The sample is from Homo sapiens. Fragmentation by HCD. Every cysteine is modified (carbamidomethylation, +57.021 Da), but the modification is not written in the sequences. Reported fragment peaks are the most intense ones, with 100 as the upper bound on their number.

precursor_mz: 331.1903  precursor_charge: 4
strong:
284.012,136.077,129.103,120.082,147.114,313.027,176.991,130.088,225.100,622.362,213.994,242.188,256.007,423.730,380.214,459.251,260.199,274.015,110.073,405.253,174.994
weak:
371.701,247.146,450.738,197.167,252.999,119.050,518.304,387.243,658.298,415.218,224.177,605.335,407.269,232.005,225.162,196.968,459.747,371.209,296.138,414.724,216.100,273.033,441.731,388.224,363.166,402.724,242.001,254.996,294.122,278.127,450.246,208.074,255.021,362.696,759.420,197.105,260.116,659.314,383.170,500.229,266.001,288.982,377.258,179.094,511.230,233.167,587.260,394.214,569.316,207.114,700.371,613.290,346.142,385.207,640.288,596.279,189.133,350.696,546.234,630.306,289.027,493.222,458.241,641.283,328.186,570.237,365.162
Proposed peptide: KLYASHSQFIK (confidence 99%)
Error: +9.9 ppm
Measured neutral mass: 1320.732 Da
Order not shown by the fragments: K1-L2
Ions assigned: 110.073 -> immonium H | 120.082 -> immonium F | 129.103 -> y1-H2O | 130.088 -> y1-NH3 | 136.077 -> immonium Y | 147.114 -> y1 | 197.105 -> internal SH-CO | 216.100 -> internal SQ | 224.177 -> b2-H2O | 225.100 -> internal SH | 225.162 -> b2-NH3 | 242.188 -> b2 | 260.199 -> y2 | 278.127 -> internal ASH-H2O | 296.138 -> internal ASH | 350.696 -> b6^2+ | 371.209 -> y6-H2O^2+ | 371.701 -> y6-NH3^2+ | 377.258 -> a3 | 380.214 -> y6^2+ | 383.170 -> internal ASHS | 385.207 -> b7-H2O^2+ | 387.243 -> b3-H2O | 388.224 -> b3-NH3 | 394.214 -> b7^2+ | 405.253 -> b3 | 407.269 -> y3 | 414.724 -> y7-H2O^2+ | 415.218 -> y7-NH3^2+ | 423.730 -> y7^2+ | 450.246 -> y8-H2O^2+ | 450.738 -> y8-NH3^2+ | 458.241 -> b8^2+ | 459.251 -> y8^2+ | 500.229 -> internal HSQF | 518.304 -> y4-NH3 | 605.335 -> y5-NH3 | 622.362 -> y5 | 759.420 -> y6